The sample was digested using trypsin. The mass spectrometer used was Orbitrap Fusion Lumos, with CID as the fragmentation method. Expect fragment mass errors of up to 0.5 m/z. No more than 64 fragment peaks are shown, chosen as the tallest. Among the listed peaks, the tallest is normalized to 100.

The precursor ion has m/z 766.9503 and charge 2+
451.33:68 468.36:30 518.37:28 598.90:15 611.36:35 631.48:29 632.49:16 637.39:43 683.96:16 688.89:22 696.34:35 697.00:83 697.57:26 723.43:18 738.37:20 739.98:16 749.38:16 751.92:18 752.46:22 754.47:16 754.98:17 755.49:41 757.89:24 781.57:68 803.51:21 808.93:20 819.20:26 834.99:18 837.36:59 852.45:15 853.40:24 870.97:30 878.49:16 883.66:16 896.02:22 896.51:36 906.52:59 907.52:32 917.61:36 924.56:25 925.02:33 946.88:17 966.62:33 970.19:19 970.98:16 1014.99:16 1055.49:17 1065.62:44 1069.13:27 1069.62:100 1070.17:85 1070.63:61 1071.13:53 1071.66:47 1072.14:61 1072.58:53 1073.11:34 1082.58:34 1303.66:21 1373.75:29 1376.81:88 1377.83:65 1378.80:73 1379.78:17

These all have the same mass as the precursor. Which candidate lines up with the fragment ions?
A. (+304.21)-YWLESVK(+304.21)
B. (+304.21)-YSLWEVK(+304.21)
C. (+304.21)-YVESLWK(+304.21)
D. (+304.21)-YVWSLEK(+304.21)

C, peptide (+304.21)-YVESLWK(+304.21). b and y ions matched in the spectrum: 6 for A, 4 for B, 9 for C and 5 for D.

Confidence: 98%
Assignments:
* 451.33 = y1
* 468.36 = b1
* 637.39 = y2
* 696.34 = b3
* 757.89 = prec-H2O 2+
* 837.36 = y4
* 878.49 = b5-H2O
* 896.51 = b5
* 966.62 = y5
* 1065.62 = y6
* 1082.58 = b6